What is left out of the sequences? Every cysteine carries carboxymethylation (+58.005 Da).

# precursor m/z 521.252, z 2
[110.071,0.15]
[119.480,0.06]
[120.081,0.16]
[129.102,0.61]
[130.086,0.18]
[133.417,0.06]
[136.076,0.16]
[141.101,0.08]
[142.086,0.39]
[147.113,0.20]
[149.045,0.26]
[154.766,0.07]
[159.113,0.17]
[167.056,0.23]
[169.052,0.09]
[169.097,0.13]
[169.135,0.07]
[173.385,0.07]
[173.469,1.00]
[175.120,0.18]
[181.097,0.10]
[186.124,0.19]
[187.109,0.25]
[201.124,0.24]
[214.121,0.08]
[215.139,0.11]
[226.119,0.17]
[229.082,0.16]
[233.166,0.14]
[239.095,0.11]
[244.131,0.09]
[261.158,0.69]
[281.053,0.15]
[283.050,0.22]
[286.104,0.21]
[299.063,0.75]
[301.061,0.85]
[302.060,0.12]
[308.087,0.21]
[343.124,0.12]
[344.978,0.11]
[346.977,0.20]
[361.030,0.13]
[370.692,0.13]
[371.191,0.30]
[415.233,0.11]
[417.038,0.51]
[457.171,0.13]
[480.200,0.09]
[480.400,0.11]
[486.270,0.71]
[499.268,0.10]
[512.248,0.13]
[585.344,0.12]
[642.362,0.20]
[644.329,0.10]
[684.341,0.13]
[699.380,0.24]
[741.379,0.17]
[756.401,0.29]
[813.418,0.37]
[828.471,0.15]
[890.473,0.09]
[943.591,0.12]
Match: [Formyl]-EAGGGGVGGPGAK - 90%
Mods: formylation on the N-terminus
Formula: C42H68N14O17
Calculated mass: 1040.4887 Da
Share of listed intensity explained: 30%
Organism: Homo sapiens
Observed mass: 1040.489 Da
Ion assignments:
129.102	y1-H2O+
130.086	y1-NH3+
147.113	y1+
201.124	y2-NH3+
214.121	int. GGV
226.119	int. PGA
229.082	b2+
286.104	b3+
343.124	b4+
457.171	b6+
486.270	y6+
512.248	precursor-H2O++
585.344	y7+
642.362	y8+
699.380	y9+
756.401	y10+
813.418	y11+

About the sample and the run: Source species: Homo sapiens. Sample details: material: immortalized podocytes, streptavidin pulldown; treatment: BioID bait Cdc42; genotype: wild type. For digestion, trypsin was used. The peptides were measured on Orbitrap Fusion.